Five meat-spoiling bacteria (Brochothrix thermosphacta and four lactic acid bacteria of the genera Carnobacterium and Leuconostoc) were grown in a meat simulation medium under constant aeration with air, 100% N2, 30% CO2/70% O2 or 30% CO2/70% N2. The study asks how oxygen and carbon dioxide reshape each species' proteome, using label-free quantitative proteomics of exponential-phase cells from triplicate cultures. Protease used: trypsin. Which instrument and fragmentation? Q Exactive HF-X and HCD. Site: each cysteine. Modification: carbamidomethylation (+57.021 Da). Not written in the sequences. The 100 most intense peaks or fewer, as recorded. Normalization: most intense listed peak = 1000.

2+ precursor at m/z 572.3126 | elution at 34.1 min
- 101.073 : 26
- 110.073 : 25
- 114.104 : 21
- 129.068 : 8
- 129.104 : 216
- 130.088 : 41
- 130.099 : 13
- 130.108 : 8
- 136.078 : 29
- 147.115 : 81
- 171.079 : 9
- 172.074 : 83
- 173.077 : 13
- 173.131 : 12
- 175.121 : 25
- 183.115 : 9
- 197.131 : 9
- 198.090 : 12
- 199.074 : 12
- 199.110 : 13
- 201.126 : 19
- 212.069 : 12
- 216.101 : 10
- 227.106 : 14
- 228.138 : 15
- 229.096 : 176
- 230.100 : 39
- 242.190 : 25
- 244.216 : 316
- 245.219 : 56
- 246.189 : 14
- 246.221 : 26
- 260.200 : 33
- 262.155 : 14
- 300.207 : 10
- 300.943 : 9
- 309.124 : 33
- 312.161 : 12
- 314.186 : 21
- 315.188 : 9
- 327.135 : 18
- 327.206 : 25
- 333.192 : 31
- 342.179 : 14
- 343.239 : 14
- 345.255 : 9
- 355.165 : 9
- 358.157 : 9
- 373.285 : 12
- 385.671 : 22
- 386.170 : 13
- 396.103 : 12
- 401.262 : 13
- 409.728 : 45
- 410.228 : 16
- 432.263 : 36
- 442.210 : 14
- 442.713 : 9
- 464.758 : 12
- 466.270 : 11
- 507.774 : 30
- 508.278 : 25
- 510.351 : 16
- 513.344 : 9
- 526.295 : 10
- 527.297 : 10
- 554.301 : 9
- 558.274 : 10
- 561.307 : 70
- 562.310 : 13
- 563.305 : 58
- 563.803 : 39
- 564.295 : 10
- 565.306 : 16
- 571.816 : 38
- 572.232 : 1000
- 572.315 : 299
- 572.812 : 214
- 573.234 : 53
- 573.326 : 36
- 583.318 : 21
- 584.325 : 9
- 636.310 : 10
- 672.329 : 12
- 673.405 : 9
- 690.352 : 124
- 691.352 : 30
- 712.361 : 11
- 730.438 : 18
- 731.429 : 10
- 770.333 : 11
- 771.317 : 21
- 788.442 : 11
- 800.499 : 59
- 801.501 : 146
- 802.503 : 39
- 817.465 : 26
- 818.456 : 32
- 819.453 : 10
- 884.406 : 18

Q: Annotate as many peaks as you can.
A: y(1)+ +R = 175.121; y(2)+ +S = 262.155; y(3)+ +A = 333.192; y(4)+ +V = 432.263; y(5)+ +E = 561.307; y(6)+ +E = 690.352; y(7)+ +K = 818.456; y(7)++ = 409.728; y(8)++ +L = 466.270; b(5)+ = 583.318; b(6)+ +E = 712.361; b(5)-H2O+ = 565.306; precursor-H2O++ = 563.305; precursor++ = 572.315; immonium Q = 101.073; y(7)++ isotope = 410.228; y(5)+ isotope = 562.310; precursor-H2O++ isotope = 563.803; precursor++ isotope = 572.812; b(5)+ isotope = 584.325; y(6)+ isotope = 691.352; y(7)+ isotope = 819.453

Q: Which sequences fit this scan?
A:
* (pyro)-QTLKEEVASR (prob. 99%)

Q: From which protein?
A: Peptide chain release factor 3 (prfC, A0AAW9K0V8, Carnobacterium maltaromaticum), residues 3 to 12.

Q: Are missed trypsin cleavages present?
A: The peptide has 1, after K4.